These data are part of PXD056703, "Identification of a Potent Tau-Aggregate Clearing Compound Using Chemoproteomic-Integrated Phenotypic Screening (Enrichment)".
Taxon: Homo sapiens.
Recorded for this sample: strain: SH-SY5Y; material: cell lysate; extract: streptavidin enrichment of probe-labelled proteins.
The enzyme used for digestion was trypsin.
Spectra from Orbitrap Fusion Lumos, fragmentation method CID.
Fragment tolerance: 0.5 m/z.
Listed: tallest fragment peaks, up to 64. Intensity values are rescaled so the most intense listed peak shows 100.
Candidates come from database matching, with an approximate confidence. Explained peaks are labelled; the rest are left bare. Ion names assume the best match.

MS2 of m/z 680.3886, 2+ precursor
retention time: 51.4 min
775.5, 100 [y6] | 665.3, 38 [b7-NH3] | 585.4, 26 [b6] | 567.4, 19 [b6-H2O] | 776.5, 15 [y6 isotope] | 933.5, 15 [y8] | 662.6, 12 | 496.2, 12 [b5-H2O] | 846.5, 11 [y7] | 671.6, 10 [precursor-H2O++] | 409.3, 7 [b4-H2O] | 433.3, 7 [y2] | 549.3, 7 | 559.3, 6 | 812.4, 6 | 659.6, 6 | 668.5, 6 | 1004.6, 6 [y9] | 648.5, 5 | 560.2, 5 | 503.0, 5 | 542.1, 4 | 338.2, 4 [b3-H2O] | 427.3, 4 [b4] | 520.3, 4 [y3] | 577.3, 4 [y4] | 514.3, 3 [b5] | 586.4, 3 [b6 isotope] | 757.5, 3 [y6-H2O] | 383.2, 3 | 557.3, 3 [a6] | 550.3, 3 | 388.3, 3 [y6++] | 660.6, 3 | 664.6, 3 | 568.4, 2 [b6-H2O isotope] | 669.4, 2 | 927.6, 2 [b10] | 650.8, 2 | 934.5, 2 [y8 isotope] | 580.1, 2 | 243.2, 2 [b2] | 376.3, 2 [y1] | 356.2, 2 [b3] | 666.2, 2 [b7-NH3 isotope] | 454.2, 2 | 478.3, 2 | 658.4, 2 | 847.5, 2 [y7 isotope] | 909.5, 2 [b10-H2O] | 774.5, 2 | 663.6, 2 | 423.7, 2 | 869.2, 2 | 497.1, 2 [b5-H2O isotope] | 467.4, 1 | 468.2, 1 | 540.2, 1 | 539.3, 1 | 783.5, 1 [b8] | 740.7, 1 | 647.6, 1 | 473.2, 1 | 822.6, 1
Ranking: {"ELLASAPTGSGK[+229.1629]": "99%"}
Modifications: a TMT 6/10/11-plex tag on K12
Monoisotopic mass: 1358.7608 Da
Mass error: +1.3 ppm
Explained intensity: 75%
Measured neutral mass: 1358.763 Da